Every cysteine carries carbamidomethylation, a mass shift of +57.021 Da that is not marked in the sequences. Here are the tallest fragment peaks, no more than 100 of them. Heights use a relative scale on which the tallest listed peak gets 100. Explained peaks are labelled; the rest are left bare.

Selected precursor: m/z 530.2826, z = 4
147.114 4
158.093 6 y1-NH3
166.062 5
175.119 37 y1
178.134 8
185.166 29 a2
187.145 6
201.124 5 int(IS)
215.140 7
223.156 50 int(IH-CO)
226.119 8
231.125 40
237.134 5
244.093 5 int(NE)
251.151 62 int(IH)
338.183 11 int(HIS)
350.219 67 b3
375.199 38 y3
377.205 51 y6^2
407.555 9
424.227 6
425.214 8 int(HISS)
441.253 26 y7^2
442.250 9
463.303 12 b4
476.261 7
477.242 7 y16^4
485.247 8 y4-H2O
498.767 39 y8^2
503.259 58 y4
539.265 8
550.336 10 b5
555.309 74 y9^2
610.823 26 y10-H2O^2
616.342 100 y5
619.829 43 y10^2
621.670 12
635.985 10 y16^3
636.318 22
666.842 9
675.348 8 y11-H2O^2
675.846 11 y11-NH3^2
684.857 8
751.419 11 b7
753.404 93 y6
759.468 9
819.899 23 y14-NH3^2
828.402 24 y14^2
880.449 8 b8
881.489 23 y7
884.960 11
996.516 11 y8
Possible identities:
1) VIHISSNEELDKHLQAER (very strong, 99%)
Elemental formula: C90H148N28O31; Precursor error: +7.0 ppm; Intensity explained: 84%; Protein: Thioredoxin-2 (trxB, P29446); Organism: Dictyostelium discoideum; Measured neutral mass: 2117.101 Da; Order taken from the database: V1-I2, S6-N7, A16-E17

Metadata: Sample origin: Dictyostelium discoideum. The study identifies the PripA-TbcrA complex acting as a Rab GAP cascade during macropinosome maturation in Dictyostelium. Proteins bound to PripA-GFP were pulled down with anti-GFP beads, separated by SDS-PAGE, and each lane was cut into three slices for LC-MS/MS. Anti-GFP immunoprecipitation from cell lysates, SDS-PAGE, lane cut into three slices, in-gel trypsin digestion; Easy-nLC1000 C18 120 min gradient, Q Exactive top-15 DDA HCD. The enzyme used for digestion was trypsin. The measurements used Q Exactive as the mass spectrometer and HCD for fragmentation.